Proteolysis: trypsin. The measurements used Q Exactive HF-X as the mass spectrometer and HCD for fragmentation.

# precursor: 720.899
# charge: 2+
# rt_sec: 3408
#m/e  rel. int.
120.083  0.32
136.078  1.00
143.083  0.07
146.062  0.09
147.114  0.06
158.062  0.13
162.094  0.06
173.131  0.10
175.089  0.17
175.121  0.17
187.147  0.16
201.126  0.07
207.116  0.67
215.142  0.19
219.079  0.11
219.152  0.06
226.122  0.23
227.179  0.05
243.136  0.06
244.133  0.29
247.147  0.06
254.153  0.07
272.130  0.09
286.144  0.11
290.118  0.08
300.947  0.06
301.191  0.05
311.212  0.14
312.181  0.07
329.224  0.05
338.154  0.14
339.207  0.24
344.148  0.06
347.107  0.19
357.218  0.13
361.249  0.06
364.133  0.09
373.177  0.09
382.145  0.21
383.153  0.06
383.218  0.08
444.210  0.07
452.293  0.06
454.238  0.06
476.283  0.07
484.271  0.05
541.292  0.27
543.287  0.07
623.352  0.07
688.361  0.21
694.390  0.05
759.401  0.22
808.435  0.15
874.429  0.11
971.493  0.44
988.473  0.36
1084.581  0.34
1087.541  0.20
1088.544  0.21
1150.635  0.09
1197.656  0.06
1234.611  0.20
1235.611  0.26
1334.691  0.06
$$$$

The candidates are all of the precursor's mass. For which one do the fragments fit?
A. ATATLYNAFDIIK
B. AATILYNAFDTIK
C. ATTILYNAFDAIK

B, peptide AATILYNAFDTIK.

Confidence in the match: 99%
Fragment ions: 136.078: imm. Y, 971.493: y8, 1084.581: y9, 120.083: imm. F, 244.133: b3, 339.207: b4-18, 226.122: b3-18, 808.435: y7, 357.218: b4, 143.083: b2, 476.283: y4, 623.352: y5, 147.114: y1, 361.249: y3, 1197.656: y10, 452.293: b5-18, 329.224: a4, 694.390: y6